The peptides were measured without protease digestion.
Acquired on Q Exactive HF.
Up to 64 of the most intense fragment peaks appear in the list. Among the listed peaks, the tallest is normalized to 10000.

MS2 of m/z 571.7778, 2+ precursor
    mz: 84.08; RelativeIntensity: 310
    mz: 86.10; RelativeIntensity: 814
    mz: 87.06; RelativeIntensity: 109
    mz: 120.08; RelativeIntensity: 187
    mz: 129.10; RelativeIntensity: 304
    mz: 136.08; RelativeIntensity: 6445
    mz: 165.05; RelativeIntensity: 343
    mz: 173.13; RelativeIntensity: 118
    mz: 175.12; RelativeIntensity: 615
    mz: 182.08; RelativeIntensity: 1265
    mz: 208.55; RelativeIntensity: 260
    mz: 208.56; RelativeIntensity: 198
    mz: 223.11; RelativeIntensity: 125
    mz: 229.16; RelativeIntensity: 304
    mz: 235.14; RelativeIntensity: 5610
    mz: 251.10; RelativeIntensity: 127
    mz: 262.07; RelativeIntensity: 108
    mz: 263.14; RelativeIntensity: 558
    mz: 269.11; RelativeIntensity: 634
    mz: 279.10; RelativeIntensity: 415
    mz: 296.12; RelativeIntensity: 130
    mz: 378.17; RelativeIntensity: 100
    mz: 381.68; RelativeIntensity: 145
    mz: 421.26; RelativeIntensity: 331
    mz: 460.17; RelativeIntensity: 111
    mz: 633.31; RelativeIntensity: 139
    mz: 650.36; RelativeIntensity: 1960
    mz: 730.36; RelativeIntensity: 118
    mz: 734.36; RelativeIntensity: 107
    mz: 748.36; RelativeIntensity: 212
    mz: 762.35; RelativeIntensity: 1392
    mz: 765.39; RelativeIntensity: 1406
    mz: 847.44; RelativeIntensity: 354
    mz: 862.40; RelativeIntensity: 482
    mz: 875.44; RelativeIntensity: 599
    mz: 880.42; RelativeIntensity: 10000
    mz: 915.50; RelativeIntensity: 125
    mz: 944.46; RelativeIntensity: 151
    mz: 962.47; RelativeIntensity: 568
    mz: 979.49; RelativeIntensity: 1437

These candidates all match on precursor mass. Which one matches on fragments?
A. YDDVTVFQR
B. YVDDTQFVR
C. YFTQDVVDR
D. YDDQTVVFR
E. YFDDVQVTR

Answer: B, YVDDTQFVR. Matched b and y fragment ions: 4 for A, 8 for B, 2 for C, 4 for D and 2 for E.

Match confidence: secure
Identified fragments: immonium F (120.08), immonium Y (136.08), y(1) (175.12), a(2) (235.14), b(2) (263.14), b(3) (378.17), y(3) (421.26), DDTQ internal (460.17), y(5) (650.36), y(6)-17 (748.36), y(6) (765.39), y(7)-18 (862.40), y(7) (880.42), y(8) (979.49)